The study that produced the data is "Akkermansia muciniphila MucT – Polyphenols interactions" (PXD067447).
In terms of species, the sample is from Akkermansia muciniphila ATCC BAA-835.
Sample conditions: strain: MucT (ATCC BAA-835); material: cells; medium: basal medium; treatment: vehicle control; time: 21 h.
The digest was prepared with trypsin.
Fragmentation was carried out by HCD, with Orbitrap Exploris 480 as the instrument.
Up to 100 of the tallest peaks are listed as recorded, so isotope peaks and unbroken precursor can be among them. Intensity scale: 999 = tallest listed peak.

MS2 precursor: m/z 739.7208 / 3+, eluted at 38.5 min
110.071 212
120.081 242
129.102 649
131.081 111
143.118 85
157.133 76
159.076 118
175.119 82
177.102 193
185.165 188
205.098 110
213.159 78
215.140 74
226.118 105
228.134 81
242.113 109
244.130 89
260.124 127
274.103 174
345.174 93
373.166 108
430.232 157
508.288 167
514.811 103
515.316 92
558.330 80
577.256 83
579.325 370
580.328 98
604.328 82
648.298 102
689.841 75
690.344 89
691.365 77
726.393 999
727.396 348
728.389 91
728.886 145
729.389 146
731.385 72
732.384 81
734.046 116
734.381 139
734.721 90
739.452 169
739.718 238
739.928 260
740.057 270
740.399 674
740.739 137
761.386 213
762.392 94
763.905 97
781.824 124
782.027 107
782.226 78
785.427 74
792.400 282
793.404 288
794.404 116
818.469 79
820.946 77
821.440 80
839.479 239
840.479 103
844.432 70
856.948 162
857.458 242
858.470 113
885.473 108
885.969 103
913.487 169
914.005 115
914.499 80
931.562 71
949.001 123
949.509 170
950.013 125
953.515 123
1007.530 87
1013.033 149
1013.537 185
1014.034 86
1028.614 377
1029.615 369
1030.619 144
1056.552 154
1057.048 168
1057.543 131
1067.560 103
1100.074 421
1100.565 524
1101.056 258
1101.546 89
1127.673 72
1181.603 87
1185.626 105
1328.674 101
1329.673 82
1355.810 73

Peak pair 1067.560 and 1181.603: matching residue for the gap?
A difference of 114.043 is observed; it matches asparagine (N), residue mass 114.043.

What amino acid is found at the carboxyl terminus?
R (arginine).

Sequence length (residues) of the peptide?
Its length is 19 residues.

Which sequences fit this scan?
GFDKEAIKFNNNIFAFVSR - very strong

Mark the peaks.
immonium F = 120.081, y1 = 175.119, a2 = 177.102, b2 = 205.098, y4 = 508.288, b5 = 577.256, y5 = 579.325, y5 isotope = 580.328, b6 = 648.298, b12^2+ = 689.841, b12^2+ isotope = 690.344, y6 = 726.393, y6 isotope = 727.396, y12^2+ = 728.886, y12^2+ isotope = 729.389, parent-17^3+ = 734.046, parent-17^3+ isotope = 734.381, parent-17^3+ 2nd isotope = 734.721, parent^3+ = 739.718, parent^3+ isotope = 740.057, parent^3+ 2nd isotope = 740.399, parent^3+ 3rd isotope = 740.739, b7 = 761.386, b7 isotope = 762.392, y13^2+ = 785.427, y14^2+ = 820.946, y7 = 839.479, y7 isotope = 840.479, y15^2+ = 885.473, y15^2+ isotope = 885.969, y16^2+ = 949.509, y16^2+ isotope = 950.013, y8 = 953.515, y9 = 1067.560, y10 = 1181.603, y11 = 1328.674, y11 isotope = 1329.673
Likely co-fragmented peptide: SATMTTGLVVQVPLFIKPGEK, charge 3, m/z 739.42; its peaks: b2 = 159.076, b3 = 260.124, y4 = 430.232, y8 = 931.562, y9 = 1028.614, y10 = 1127.673